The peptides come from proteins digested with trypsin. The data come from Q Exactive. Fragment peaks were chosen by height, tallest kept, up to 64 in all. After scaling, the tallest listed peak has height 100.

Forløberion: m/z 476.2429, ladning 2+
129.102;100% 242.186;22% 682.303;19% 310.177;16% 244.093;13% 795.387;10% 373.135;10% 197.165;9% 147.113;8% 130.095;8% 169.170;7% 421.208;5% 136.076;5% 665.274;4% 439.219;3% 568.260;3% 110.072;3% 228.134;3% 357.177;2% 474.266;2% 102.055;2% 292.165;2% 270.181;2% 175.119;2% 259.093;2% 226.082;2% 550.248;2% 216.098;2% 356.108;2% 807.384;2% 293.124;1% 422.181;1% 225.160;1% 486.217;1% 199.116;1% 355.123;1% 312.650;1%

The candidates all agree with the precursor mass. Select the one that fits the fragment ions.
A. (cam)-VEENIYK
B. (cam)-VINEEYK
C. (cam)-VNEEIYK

Which one? B, (cam)-VINEEYK. Per candidate, the matched b and y ions number 3 for A, 7 for B and 3 for C.

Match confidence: very likely
Explained peaks:
- immonium E, 102.06
- a1, 129.10
- immonium Y, 136.08
- y1, 147.11
- int. NE-28, 216.10
- int. NE-18, 226.08
- int. IN, 228.13
- a2, 242.19
- int. NE, 244.09
- int. EE, 259.09
- b2, 270.18
- y2-18, 292.17
- y2, 310.18
- int. NEE-18, 355.12
- int. INE, 357.18
- int. NEE, 373.14
- y3-18, 421.21
- y3, 439.22
- int. INEE, 486.22
- y4-18, 550.25
- y4, 568.26
- y5-17, 665.27
- y5, 682.30
- y6, 795.39